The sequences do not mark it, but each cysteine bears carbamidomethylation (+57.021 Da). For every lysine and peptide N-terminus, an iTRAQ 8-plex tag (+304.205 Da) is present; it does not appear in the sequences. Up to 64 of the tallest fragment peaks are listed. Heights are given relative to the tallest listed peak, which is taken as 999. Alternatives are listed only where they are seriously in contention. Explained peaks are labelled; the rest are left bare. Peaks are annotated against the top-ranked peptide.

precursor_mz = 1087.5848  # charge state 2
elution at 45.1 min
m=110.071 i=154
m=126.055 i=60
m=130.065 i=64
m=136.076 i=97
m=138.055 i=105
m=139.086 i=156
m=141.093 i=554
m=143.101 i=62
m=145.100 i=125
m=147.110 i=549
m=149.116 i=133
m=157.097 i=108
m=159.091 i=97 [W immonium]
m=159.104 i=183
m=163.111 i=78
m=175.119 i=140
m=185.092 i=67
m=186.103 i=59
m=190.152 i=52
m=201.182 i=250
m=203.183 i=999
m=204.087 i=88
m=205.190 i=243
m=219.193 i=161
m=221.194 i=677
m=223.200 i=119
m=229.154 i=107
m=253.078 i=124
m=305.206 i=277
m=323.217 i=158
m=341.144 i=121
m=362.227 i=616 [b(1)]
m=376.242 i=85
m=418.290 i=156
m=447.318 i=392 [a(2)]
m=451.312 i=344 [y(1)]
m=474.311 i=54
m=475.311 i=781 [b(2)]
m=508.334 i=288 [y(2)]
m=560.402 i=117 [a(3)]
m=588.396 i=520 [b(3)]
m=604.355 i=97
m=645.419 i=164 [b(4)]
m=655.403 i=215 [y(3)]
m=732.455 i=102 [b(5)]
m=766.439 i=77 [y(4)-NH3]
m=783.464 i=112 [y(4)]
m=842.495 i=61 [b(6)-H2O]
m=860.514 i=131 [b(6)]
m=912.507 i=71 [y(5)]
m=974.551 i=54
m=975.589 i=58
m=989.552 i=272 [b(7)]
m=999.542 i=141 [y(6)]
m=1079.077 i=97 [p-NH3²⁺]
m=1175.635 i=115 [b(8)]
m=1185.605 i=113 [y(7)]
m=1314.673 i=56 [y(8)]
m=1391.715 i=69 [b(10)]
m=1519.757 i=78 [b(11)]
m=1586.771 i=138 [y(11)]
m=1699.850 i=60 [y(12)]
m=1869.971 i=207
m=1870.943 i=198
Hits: {"GLIGSQEWSEQFGK": "very high"}
Molecular formula: C84[13C]14H152N24[15N]2O29; Theoretical neutral mass: 2173.1629 Da; Error: -3.6 ppm; Explained intensity: 43%; Bonds covered: 13 of 13; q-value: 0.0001; Protein's organism: Penaeus vannamei; Residues the ladder does not order: none

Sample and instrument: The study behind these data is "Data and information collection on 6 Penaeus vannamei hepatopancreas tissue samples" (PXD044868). This one is from Penaeus vannamei. Sample conditions: material: hepatopancreas; treatment: white spot syndrome virus infection; time: 12 h post infection. The digesting enzyme was trypsin. Mass spectrometer used: Q Exactive HF.